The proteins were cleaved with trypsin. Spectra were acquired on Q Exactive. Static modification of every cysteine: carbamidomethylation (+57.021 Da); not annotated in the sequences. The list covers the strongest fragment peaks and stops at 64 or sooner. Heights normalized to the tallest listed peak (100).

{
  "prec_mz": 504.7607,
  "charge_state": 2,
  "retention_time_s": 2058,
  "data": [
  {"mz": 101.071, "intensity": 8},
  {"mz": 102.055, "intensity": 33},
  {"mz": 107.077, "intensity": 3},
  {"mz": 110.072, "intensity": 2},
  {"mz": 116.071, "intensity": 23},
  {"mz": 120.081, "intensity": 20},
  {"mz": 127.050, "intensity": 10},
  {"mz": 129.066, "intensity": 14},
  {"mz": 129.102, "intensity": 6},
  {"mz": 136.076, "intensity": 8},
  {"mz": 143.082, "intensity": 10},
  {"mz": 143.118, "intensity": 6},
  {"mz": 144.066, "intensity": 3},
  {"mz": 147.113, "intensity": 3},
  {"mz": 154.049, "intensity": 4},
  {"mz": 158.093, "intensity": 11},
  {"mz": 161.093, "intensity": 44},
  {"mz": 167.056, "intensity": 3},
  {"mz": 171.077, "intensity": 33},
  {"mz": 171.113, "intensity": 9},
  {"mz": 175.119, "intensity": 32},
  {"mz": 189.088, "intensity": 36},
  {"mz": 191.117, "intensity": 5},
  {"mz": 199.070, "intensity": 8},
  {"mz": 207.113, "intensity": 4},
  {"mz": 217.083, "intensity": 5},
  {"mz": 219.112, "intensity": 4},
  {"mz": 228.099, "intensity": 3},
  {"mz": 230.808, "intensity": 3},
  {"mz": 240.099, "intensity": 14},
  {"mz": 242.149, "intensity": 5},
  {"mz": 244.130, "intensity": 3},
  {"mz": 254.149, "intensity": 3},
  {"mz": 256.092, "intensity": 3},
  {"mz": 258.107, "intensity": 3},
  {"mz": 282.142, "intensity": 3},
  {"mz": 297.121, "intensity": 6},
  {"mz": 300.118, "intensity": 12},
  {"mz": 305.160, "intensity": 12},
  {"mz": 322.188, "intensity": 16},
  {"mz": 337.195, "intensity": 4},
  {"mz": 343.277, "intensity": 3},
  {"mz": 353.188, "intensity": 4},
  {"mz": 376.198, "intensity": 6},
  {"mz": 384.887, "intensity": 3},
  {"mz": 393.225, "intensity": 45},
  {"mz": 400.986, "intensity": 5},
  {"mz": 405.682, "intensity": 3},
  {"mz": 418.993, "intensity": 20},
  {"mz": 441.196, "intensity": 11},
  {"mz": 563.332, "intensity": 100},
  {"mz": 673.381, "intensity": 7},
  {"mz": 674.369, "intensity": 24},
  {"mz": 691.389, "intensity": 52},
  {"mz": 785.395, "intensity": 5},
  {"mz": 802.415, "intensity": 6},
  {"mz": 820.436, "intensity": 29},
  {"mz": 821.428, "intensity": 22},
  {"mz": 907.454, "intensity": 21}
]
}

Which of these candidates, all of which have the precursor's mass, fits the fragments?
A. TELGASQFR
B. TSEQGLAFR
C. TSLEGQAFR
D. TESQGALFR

Answer: B

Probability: 0.99
Fragment assignments:
m/z 175.119: y1
m/z 322.188: y2
m/z 393.225: y3
m/z 563.332: y5
m/z 691.389: y6
m/z 820.436: y7
m/z 907.454: y8
m/z 189.088: b2
m/z 158.093: y1-NH3
m/z 305.160: y2-NH3
m/z 376.198: y3-NH3
m/z 674.369: y6-NH3
m/z 802.415: y7-H2O
m/z 171.077: b2-H2O
m/z 300.118: b3-H2O
m/z 161.093: a2
m/z 143.118: int GL-CO
m/z 171.113: int GL
m/z 191.117: int AF-CO
m/z 199.070: int SE-H2O
m/z 217.083: int SE
m/z 219.112: int AF
m/z 240.099: int EQ-H2O
m/z 242.149: int GLA
m/z 258.107: int EQ
m/z 101.071: Imm-Q
m/z 102.055: Imm-E
m/z 120.081: Imm-F